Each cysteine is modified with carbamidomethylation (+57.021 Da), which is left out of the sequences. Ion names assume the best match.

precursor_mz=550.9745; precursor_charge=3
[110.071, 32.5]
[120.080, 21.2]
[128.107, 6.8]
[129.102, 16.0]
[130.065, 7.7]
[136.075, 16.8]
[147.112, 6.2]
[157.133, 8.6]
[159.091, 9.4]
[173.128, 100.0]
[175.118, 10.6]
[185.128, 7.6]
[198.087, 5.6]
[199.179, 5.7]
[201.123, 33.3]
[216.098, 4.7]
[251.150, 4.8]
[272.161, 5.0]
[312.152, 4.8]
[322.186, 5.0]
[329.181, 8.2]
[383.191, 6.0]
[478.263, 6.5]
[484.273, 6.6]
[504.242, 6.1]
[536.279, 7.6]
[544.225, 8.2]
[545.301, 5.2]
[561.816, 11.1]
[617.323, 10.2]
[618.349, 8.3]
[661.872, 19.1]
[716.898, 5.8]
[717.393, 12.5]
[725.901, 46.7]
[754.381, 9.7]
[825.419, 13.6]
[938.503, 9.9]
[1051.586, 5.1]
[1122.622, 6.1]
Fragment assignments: 110.07 (immonium H); 157.13 (IA-CO internal); 173.13 (a(2)); 185.13 (IA internal); 198.09 (QS-H2O internal); 201.12 (b(2)); 216.10 (QS internal); 251.15 (HL internal); 272.16 (SIA internal); 312.15 (b(3)-NH3); 322.19 (LAH internal); 329.18 (b(3)); 484.27 (y(13)+++); 504.24 (y(4)); 545.30 (p-NH3+++); 561.82 (y(10)++); 617.32 (y(5)); 661.87 (y(12)++); 716.90 (y(13)-H2O++); 717.39 (y(13)-NH3++); 725.90 (y(13)++); 754.38 (y(6)); 825.42 (y(7)); 938.50 (y(8)); 1051.59 (y(9)); 1122.62 (y(10))
Top hit: TVQSIALLAHLAERE [very high]
Mass error: -5.1 ppm; Cleavages seen: 9 of 14; Organism: Homo sapiens; Peptide ends: one end was not made by the enzyme

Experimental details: The biological material was derived from Homo sapiens. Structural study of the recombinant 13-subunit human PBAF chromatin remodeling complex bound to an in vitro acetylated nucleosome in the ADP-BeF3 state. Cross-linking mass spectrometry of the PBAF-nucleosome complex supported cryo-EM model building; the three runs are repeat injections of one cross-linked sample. The sample: strain: Expi293F; material: purified recombinant PBAF complex bound to acetylated nucleosome; treatment: DSS cross-linking with ADP-BeF3. The protease here was trypsin. Instrument: Q Exactive, HCD.